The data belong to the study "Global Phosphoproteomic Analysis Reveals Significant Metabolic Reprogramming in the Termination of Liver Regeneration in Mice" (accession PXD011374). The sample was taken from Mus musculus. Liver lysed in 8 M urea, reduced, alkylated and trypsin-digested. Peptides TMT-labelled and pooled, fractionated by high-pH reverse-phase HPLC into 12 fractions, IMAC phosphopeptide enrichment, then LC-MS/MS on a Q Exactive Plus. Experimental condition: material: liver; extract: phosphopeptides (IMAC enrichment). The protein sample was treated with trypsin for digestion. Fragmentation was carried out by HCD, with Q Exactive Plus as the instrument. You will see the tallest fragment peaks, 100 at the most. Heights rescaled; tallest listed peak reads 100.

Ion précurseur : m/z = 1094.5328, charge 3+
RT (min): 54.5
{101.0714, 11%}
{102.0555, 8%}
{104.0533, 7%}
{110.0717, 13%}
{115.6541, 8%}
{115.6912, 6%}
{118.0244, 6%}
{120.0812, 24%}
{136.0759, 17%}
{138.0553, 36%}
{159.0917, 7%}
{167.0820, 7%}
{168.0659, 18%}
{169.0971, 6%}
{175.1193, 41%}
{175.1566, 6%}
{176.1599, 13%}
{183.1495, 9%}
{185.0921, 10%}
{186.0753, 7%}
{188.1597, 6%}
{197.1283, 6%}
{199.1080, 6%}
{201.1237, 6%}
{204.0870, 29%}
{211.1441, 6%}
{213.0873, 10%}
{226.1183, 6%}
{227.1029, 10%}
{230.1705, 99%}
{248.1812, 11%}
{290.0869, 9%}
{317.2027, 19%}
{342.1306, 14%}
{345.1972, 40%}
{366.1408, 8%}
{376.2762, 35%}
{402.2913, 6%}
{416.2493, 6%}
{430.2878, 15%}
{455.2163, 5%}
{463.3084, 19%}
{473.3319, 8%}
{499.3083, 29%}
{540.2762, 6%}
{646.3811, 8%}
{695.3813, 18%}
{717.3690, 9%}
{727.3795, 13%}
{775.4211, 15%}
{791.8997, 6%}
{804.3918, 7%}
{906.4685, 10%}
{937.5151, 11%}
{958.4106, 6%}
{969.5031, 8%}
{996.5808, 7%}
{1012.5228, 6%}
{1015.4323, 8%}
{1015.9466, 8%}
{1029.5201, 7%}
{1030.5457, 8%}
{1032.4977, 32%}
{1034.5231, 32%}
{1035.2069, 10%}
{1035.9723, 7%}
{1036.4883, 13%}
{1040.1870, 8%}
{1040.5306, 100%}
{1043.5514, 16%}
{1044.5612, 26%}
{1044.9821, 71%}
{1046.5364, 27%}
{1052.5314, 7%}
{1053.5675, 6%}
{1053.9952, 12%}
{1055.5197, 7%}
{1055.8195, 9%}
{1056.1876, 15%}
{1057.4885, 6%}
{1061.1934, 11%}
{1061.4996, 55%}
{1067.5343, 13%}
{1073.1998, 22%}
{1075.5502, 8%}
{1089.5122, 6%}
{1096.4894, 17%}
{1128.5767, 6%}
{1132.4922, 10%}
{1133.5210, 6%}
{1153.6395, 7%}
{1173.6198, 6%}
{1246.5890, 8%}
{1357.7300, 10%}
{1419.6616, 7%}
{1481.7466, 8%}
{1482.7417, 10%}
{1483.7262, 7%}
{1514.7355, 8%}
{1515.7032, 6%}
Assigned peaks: imm. Q 101.0714 | imm. E 102.0555 | imm. M 104.0533 | imm. F 120.0812 | imm. Y 136.0759 | y1 175.1193 | cleaved tag 230.1705 | b1 317.2027 | internal PDE 342.1306 | a2 402.2913 | b2 430.2878 | internal PDEL 455.2163 | b3-H3PO4 499.3083 | b4-H3PO4 646.3811 | y10-CH4SO^2 695.3813 | y6-CH4SO 717.3690 | y10^2 727.3795 | b5-H3PO4 775.4211 | y11^2 791.8997 | b6-H3PO4 906.4685 | y14^2 969.5031 | y9-CH4SO 1032.4977 | b7-H3PO4 1034.5231 | y16-CH4SO^2 1043.5514 | b14-H3PO4^2 1044.5612 | prec-CH4SO^3 1073.1998 | y16^2 1075.5502 | y9 1096.4894 | b7 1132.4922 | b9-H3PO4 1246.5890
Candidates, best first:
1. [+229.1629]-SLS[+79.9663]FEMQPDELLEK[+229.1629]PMSPM[+15.9949]QYAR 0.70
2. [+229.1629]-SLS[+79.9663]FEMQPDELLEK[+229.1629]PM[+15.9949]SPMQYAR 0.30
Positional isomers that this scan does not fully resolve.
Taxon: Mus musculus